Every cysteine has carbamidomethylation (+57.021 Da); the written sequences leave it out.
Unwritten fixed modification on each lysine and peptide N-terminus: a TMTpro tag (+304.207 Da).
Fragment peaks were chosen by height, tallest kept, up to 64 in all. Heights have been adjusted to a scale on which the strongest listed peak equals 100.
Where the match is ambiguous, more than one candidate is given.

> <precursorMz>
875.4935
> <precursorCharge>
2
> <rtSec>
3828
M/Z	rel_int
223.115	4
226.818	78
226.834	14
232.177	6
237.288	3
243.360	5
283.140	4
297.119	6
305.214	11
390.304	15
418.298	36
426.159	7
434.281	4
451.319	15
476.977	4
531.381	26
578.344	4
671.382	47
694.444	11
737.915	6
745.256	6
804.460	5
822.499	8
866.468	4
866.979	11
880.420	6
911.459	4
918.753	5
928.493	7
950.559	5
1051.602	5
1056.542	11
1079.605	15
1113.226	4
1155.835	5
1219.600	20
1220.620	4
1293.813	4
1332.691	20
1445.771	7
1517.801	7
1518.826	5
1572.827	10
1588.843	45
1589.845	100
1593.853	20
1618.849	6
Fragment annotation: 283.140 -> int(PAN), 305.214 -> tag ion, 390.304 -> a1, 418.298 -> b1, 531.381 -> b2, 671.382 -> y6, 694.444 -> b3, 822.499 -> b4, 866.979 -> precursor-NH3++, 911.459 -> y8-NH3, 928.493 -> y8, 950.559 -> b5, 1051.602 -> a6, 1056.542 -> y9, 1079.605 -> b6, 1219.600 -> y10, 1332.691 -> y11
Possible peptides:
#1 LLYQQEPANLTR (prob. 99%)
Mods: only the fixed ones
Precursor mass error: -1.2 ppm
Matched intensity: 39%
Bonds covered: 6 of 11
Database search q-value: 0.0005
Observed mass: 1748.972 Da

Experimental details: Proteins were proteolysed with trypsin. These spectra were measured on Orbitrap Fusion Lumos.